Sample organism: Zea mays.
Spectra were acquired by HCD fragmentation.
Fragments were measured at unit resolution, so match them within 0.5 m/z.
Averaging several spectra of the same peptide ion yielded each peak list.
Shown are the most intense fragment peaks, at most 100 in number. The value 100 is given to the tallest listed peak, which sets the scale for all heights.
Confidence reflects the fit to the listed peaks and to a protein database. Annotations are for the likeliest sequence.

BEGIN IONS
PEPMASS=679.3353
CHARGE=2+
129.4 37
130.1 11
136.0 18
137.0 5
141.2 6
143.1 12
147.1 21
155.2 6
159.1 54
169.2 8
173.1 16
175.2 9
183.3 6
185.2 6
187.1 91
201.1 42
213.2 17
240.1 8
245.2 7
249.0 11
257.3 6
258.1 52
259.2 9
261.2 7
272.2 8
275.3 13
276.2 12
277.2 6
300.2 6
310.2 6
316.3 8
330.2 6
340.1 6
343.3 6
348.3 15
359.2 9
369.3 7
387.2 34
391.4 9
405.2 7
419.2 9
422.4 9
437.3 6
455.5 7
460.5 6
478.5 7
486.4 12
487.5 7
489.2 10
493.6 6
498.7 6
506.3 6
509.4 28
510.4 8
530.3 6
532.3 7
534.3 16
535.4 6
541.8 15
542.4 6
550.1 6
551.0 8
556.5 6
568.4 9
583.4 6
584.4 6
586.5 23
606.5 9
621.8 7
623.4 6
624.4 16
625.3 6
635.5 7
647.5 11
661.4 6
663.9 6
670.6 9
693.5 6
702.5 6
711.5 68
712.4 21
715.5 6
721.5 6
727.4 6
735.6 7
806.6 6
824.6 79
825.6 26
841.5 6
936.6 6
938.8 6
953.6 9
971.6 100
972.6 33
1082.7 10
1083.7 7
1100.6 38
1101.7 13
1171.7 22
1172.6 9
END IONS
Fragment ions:
y(1): 147.1
y(2): 275.3
y(3): 422.4
y(4): 509.4
y(5): 624.4
y(6): 711.5
y(7): 824.6
y(8): 971.6
y(8)²⁺: 486.4
y(9): 1100.6
y(9)²⁺: 551.0
y(10): 1171.7
y(10)²⁺: 586.5
b(2): 187.1
b(3): 258.1
b(4): 387.2
b(5): 534.3
b(6): 647.5
b(9): 936.6
y(2)-H2O: 257.3
y(3)-NH3: 405.2
y(6)-H2O: 693.5
y(8)-H2O: 953.6
y(9)-H2O: 1082.7
b(2)-H2O: 169.2
b(3)-H2O: 240.1
b(4)-H2O: 369.3
a(2): 159.1
a(4): 359.2
a(5): 506.3
b(11)²⁺ or y(5)-H2O: 606.5
precursor-H2O²⁺: 670.6
y(4) M+1: 510.4
b(5) M+1: 535.4
y(5) M+1: 625.3
y(6) M+1: 712.4
y(7) M+1: 825.6
y(8) M+1: 972.6
y(9) M+1: 1101.7
y(10) M+1: 1172.6
Top hit: DAAEFLSDSFKK (99%)
Modifications: none
Molecular formula: C61H92N14O21
Share of listed intensity explained: 63%
Backbone bonds with an ion: 10 of 11